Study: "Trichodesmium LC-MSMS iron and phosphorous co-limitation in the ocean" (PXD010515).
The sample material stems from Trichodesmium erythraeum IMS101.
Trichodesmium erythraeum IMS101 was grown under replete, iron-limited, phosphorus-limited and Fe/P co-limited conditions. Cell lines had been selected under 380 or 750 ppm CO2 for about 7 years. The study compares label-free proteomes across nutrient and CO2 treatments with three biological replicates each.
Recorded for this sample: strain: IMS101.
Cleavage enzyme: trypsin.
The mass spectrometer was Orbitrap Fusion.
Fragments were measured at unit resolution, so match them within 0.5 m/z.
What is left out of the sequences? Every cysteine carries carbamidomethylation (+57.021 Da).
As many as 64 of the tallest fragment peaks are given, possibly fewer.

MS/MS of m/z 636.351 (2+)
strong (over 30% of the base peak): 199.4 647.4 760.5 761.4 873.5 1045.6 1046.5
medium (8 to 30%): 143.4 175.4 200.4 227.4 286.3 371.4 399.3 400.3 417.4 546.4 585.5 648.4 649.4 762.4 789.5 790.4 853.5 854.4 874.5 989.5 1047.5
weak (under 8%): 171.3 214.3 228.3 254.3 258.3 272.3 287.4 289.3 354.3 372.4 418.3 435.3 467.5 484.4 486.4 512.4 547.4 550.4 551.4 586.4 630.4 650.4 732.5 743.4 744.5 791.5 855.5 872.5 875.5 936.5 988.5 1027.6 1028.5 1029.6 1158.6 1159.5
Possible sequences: {"LIGDILTEQNR": "99%"}
Share of listed intensity explained: 53%
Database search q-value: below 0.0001
Order not shown by the fragments: none
Assigned peaks: y1 = 175.4 | a2 = 199.4 | b2 = 227.4 | y2 = 289.3 | a4 = 371.4 | b4 = 399.3 | y3 = 417.4 | y3+i = 418.3 | a5 = 484.4 | b5 = 512.4 | y4 = 546.4 | y4+i = 547.4 | y5-NH3 = 630.4 | y5 = 647.4 | y5+i = 648.4 | y6-NH3 = 743.4 | y6-NH3+i = 744.5 | y6 = 760.5 | y7 = 873.5 | y7+i = 874.5 | y8 = 988.5 | y9-H2O = 1027.6 | y9-NH3 = 1028.5 | y9-NH3+i = 1029.6 | y9 = 1045.6